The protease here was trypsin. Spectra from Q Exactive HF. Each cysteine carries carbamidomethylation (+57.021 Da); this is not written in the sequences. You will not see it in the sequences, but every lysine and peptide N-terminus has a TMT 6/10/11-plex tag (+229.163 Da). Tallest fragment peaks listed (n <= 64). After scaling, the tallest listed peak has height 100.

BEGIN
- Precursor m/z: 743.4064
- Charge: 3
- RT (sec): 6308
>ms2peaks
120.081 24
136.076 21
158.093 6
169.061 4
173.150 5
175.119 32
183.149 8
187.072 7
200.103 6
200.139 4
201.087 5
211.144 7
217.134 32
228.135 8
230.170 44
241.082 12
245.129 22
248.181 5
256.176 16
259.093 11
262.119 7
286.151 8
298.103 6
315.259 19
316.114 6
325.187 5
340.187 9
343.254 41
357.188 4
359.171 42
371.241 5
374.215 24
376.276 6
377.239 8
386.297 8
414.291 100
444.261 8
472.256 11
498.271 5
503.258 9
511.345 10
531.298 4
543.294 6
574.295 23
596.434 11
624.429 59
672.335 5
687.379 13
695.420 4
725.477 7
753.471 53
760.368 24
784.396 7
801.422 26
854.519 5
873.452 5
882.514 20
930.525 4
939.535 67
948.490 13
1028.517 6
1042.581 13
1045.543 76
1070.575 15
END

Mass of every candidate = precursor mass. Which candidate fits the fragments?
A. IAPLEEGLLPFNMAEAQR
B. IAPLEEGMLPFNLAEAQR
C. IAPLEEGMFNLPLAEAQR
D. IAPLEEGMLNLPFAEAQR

Which one? B, IAPLEEGMLPFNLAEAQR. The counts of b and y ions that match are 11 for A, 16 for B, 13 for C and 13 for D.

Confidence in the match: 99%
Marked peaks:
414.291 b2
1045.543 y9
939.535 b7
624.429 b4
753.471 b5
230.170 whole tag
359.171 int. PFN
343.254 b1
217.134 int. PF-CO
175.119 y1
801.422 y7
374.215 y3
120.081 imm. F
574.295 y5
245.129 int. PF
882.514 b6
315.259 a1
1070.575 b8
948.490 y8
1042.581 a8
687.379 y6
241.082 int. EE-H2O
596.434 a4
472.256 int. LPFN
259.093 int. EE
511.345 b3
503.258 y4
340.187 int. PLE
386.297 a2
228.135 int. NL
183.149 int. PL-CO
286.151 y2-NH3
211.144 int. PL
187.072 int. EG
784.396 y7-NH3
725.477 a5
262.119 int. FN
1028.517 y9-NH3
200.103 int. AQ
316.114 int. EEG
158.093 y1-NH3
543.294 int. PFNLA
298.103 int. EEG-H2O
201.087 int. AE
854.519 a6
672.335 int. PFNLAE
357.188 y3-NH3
169.061 int. EG-H2O
200.139 int. NL-CO
Probable co-eluting peptide: ATENDIYNFFSPLNPVR [z=3] - y3 371.241, b3 531.298, y6 695.420, b5 760.368, b6 873.452